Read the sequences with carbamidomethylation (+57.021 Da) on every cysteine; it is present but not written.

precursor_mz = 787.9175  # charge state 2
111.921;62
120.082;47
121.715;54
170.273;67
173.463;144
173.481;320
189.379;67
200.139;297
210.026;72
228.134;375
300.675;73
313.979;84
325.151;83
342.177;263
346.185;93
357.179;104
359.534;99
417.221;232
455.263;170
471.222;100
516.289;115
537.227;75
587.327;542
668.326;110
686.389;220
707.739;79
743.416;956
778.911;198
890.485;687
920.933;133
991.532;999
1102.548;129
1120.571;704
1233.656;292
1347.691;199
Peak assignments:
mz,ion
346.19,y3
417.22,y4
516.29,y5
587.33,y6
686.39,y7
743.42,y8
890.49,y9
991.53,y10
1120.57,y11
1233.66,y12
1347.69,y13
228.13,b2
342.18,b3
455.26,b4
325.15,b3-17
668.33,b6-17
200.14,a2
778.91,prec-18(2+)
357.18,int(NLE)
120.08,F immonium
Rank 1: NLNLETFGVAVAGNR, 99%
Modified residues: none | Formula: C68H111N21O22 | Share of listed intensity explained: 81% | Cleavages seen: 11 of 14 | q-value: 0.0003 | Protein's organism: Schizosaccharomyces japonicus | Measured neutral mass: 1573.820 Da | Order taken from the database: N1-L2, G13-R15

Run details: Material from Schizosaccharomyces japonicus was analysed. Conditions of this sample: material: vegetative cells; genotype: Pab2-TurboID fusion; treatment: bait: Pab2-TurboID proximity labeling; extract: streptavidin enrichment of biotinylated proteins. Cleavage enzyme: trypsin. Mass spectrometer: Orbitrap Fusion. Fragmentation method: HCD.